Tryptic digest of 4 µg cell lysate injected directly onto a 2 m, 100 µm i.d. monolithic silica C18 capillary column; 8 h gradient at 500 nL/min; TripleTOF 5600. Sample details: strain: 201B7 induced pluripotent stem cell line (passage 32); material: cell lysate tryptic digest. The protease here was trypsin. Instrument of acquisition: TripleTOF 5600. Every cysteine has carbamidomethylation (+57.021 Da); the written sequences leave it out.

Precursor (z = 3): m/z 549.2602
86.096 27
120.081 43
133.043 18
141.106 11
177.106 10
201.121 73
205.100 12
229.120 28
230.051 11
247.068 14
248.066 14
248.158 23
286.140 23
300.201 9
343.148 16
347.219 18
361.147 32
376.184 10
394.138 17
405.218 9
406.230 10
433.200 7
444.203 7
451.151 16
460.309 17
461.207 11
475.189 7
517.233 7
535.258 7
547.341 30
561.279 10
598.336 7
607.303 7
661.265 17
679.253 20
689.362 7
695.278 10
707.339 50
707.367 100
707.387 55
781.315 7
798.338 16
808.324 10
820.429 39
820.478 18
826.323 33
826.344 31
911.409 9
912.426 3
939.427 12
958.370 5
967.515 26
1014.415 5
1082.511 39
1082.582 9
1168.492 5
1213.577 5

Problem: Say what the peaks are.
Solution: 248.158 = y(2) +TK; 460.309 = y(4) +LV; 547.341 = y(5) +S; 707.367 = y(6) +C; 967.515 = y(8) +FI; 1213.577 = y(10) +MD; 607.303 = y(10)²⁺; 229.120 = b(2) +DL; 286.140 = b(3) +G; 433.200 = b(4) +F; 826.344 = b(7) +MDF; 939.427 = b(8) +I; 689.362 = y(6)-H2O; 661.265 = b(6)-H2O; 808.324 = b(7)-H2O; 1168.492 = b(10)-H2O; 201.121 = a(2); 798.338 = a(7); 248.066 = int(CS); 376.184 = int(DFI); 394.138 = int(FMD); 86.096 = imm L/I; 120.081 = imm F; 133.043 = imm C(cam)

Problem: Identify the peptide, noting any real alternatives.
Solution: {"DLGFMDFICSLVTK": 0.99}

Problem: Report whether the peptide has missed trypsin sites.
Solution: None.

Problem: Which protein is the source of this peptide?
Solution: HEAT repeat-containing protein 1 (HEATR1, Q9H583), residues 185 to 198.